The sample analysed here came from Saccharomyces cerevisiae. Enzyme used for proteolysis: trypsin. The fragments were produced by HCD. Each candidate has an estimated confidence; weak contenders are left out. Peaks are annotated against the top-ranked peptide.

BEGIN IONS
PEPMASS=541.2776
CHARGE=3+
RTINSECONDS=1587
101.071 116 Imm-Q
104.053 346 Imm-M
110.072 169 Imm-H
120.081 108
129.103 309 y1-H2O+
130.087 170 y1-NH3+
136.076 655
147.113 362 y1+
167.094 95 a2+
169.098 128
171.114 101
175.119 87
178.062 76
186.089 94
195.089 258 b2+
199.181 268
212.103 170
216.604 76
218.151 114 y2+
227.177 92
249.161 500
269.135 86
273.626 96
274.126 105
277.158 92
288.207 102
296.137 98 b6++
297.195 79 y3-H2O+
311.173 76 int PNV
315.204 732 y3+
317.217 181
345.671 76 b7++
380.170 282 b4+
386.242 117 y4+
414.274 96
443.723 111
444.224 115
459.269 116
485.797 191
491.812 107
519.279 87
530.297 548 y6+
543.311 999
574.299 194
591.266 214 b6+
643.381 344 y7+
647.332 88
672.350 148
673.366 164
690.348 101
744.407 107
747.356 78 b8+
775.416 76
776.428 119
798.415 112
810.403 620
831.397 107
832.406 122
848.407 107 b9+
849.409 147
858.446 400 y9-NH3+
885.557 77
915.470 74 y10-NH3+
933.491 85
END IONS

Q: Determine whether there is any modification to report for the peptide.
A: None.

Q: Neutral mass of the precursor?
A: With 1.00728 as the proton mass, (m/z − 1.00728) × 3 = 1620.811 Da.

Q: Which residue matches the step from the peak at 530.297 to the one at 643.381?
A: The step is 113.084; leucine or isoleucine (L/I) has residue mass 113.084 and matches it.

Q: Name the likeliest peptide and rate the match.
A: GHGQPNVGTMLGSAPAK
Probability correct: 99%
Alternative assignments: none

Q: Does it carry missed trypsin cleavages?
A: Missed sites: 0.

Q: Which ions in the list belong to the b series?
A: b2, b4, b6, b7, b8 and b9.